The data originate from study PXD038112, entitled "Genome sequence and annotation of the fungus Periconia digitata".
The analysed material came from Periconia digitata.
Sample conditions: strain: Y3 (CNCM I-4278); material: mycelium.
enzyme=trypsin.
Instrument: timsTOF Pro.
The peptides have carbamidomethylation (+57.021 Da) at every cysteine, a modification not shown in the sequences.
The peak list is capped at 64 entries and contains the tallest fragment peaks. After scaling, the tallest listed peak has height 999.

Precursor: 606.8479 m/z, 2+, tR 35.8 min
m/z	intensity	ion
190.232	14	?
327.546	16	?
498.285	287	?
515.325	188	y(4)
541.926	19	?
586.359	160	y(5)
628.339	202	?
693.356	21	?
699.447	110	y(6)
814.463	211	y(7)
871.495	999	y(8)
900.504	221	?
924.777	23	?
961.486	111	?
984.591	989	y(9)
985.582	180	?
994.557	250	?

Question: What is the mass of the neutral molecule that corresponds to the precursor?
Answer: That works out to 1211.681 Da: (m/z − 1.00728) × 2.

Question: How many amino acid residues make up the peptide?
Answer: The peptide has 11 residues.

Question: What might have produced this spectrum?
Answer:
1. EVLGDIAQLVR: near certain, 99%

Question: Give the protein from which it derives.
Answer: Transcription initiation factor IIF subunit beta (PDIGIT_LOCUS2305, A0A9W4XI12), residues 296 to 306.

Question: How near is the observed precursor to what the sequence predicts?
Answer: Theoretical m/z = 606.8510, thus error = -5.1 ppm.

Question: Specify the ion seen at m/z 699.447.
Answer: m/z 699.447 represents y(6), namely the last 6 residues (IAQLVR), charge 1+.